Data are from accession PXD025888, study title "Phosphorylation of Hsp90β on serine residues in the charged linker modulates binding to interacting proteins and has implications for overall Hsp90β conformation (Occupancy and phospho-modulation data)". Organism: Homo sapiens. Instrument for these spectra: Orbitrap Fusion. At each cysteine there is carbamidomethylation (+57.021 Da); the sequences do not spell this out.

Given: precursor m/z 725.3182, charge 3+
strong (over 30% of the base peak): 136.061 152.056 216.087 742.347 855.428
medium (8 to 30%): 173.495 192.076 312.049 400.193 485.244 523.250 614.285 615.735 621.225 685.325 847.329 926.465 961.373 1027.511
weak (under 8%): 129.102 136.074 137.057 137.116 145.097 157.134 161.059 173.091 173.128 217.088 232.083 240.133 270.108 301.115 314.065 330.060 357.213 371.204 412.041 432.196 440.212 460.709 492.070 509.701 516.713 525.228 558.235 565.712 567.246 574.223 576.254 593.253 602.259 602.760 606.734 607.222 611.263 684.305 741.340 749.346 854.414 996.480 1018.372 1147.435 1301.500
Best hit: TGR[Label:13C(6)15N(4)]DT[Phospho]PENGETAIGAENSEK[Label:13C(6)15N(2)]
Confidence: secure
Monoisotopic mass: 2172.9291 Da
Backbone bonds with an ion: 13 of 19
Protein match: Formin-binding protein 4 (FNBP4, Q8N3X1)
Location: 475-494
Taxon: Homo sapiens
Precursor neutral mass: 2172.933 Da
Stretches of unproven order: T1-D4, P6-E7, S18-K20
Annotated peaks:
mz,ion
137.116,y1-H2O
145.097,internal TA-CO
173.091,internal TA
301.115,internal ENG
371.204,y3
432.196,b8-H3PO4 2+
440.212,b4
460.709,b9-H3PO4 2+
485.244,y4
509.701,b9 2+
523.250,b5-H3PO4
525.228,b10-H3PO4 2+
565.712,b10-NH3 2+
574.223,b10 2+
611.263,b12-H3PO4 2+
614.285,y5
615.735,b11-H2O 2+
621.225,b5
685.325,y6
742.347,y7
749.346,b7-H3PO4
847.329,b7
855.428,y8
926.465,y9
961.373,b8
1018.372,b9
1027.511,y10
1147.435,b10
1301.500,b12-H2O